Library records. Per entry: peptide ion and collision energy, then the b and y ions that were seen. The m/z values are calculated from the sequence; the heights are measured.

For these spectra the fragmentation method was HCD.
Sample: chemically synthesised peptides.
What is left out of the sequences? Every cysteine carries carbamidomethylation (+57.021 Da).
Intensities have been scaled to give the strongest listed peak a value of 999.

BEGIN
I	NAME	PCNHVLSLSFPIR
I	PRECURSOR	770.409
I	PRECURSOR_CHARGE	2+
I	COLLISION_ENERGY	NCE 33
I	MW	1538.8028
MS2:
'175.119': 999 y(1)
'258.091': 291 b(2)
'288.203': 456 y(2)
'385.256': 183 y(3)
'619.356': 280 y(5)
'819.472': 719 y(7)
'932.556': 959 y(8)
'1031.625': 777 y(9)
'1168.684': 188 y(10)
END

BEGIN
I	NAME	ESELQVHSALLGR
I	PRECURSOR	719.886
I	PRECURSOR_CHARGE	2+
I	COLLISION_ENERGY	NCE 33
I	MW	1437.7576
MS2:
'175.119': 261 y(1)
'217.082': 74 b(2)
'232.140': 89 y(2)
'345.224': 64 y(3)
'346.124': 221 b(3)
'377.222': 50 y(7)^2
'458.309': 75 y(4)
'459.209': 116 b(4)
'529.346': 113 y(5)
'547.327': 105 y(10)^2
'587.267': 72 b(5)
'616.378': 388 y(6)
'655.365': 60 y(12)^2
'753.437': 692 y(7)
'823.394': 36 b(7)
'852.505': 486 y(8)
'910.427': 999 b(8)
'980.564': 292 y(9)
'1093.648': 107 y(10)
END

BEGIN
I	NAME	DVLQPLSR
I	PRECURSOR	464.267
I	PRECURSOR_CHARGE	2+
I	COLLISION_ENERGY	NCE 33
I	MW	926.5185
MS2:
'175.119': 75 y(1)
'215.103': 325 b(2)
'236.648': 37 y(4)^2
'262.151': 51 y(2)
'328.187': 53 b(3)
'357.219': 2 y(6)^2
'375.235': 31 y(3)
'472.288': 999 y(4)
'600.346': 243 y(5)
'713.430': 396 y(6)
'812.499': 1 y(7)
END

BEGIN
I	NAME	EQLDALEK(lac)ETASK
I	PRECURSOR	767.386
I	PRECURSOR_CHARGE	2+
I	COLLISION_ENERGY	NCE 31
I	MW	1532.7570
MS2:
'147.113': 305 y(1)
'234.145': 272 y(2)
'258.108': 999 b(2)
'305.182': 196 y(3)
'371.193': 111 b(3)
'406.230': 441 y(4)
'432.719': 18 y(7)^2
'486.219': 12 b(4)
'500.253': 28 b(8)^2
'535.272': 346 y(5)
'557.257': 71 b(5)
'582.293': 21 y(10)^2
'670.341': 57 b(6)
'735.388': 549 y(6)
'864.431': 839 y(7)
'977.515': 990 y(8)
'999.499': 70 b(8)
'1048.552': 530 y(9)
'1128.542': 36 b(9)
'1163.579': 783 y(10)
'1276.663': 734 y(11)
END

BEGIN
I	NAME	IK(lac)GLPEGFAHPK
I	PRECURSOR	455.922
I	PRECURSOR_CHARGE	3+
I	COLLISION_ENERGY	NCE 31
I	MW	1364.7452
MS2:
'147.113': 235 y(1)
'191.116': 142 y(3)^2
'226.634': 15 y(4)^2
'244.166': 426 y(2)
'291.186': 76 b(5)^2
'300.169': 157 y(5)^2
'314.207': 254 b(2)
'328.679': 116 y(6)^2
'355.708': 22 b(6)^2
'371.229': 672 b(3)
'381.224': 177 y(3)
'393.201': 7 y(7)^2
'441.727': 251 y(8)^2
'452.262': 244 y(4)
'484.313': 999 b(4)
'581.366': 109 b(5)
'599.330': 102 y(5)
'626.838': 18 y(11)^2
'656.352': 702 y(6)
'710.408': 39 b(6)
'785.394': 87 y(7)
'882.447': 39 y(8)
'914.498': 3 b(8)
'985.535': 11 b(9)
END

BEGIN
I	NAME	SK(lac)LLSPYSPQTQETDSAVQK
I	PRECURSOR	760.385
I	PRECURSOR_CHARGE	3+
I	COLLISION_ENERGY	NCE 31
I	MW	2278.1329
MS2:
'138.089': 22 y(2)^2
'147.113': 506 y(1)
'201.123': 153 b(3)^2
'275.171': 326 y(2)
'288.155': 999 b(2)
'324.172': 47 y(6)^2
'349.708': 8 b(6)^2
'374.240': 164 y(3)
'401.239': 586 b(3)
'439.217': 173 y(8)^2
'445.277': 34 y(4)
'514.324': 281 b(4)
'523.282': 76 b(9)^2
'532.309': 349 y(5)
'587.311': 210 b(10)^2
'601.356': 260 b(5)
'617.799': 97 y(11)^2
'637.835': 56 b(11)^2
'647.336': 481 y(6)
'666.326': 760 y(12)^2
'709.842': 134 y(13)^2
'748.384': 283 y(7)
'791.373': 54 y(14)^2
'861.472': 160 b(7)
'874.423': 137 b(15)^2
'877.426': 410 y(8)
'948.504': 186 b(8)
'953.457': 202 b(17)^2
'996.500': 17 y(18)^2
'1106.532': 503 y(10)
'1331.644': 105 y(12)
'1581.739': 20 y(14)
END